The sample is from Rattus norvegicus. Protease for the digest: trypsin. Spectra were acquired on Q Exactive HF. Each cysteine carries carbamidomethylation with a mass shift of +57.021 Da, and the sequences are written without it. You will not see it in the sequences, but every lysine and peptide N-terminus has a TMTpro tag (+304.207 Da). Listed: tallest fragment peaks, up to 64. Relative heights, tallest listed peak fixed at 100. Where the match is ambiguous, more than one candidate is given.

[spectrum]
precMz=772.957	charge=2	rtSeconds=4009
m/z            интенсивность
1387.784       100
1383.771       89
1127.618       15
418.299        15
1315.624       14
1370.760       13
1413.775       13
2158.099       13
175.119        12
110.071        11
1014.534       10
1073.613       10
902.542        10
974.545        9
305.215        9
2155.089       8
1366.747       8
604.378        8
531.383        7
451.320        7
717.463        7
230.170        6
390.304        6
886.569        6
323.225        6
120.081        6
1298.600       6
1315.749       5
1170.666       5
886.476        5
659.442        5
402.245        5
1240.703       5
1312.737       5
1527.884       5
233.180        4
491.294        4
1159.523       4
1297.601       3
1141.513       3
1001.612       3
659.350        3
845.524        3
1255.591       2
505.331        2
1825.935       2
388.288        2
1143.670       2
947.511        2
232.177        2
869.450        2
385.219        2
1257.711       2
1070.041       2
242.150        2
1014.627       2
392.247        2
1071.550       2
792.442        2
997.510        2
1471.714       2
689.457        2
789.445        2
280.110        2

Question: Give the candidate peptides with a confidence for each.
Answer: LIQNIQENIR
Confidence: confident, 99%

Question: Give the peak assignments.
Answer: 175.12 -> y1; 305.22 -> intact tag; 385.22 -> y3-17; 390.30 -> a1; 402.25 -> y3; 418.30 -> b1; 531.38 -> b2; 659.35 -> y5; 659.44 -> b3; 869.45 -> y7-17; 886.48 -> y7; 886.57 -> b5; 997.51 -> y8-17; 1014.53 -> y8; 1014.63 -> b6; 1127.62 -> y9; 1143.67 -> b7; 1257.71 -> b8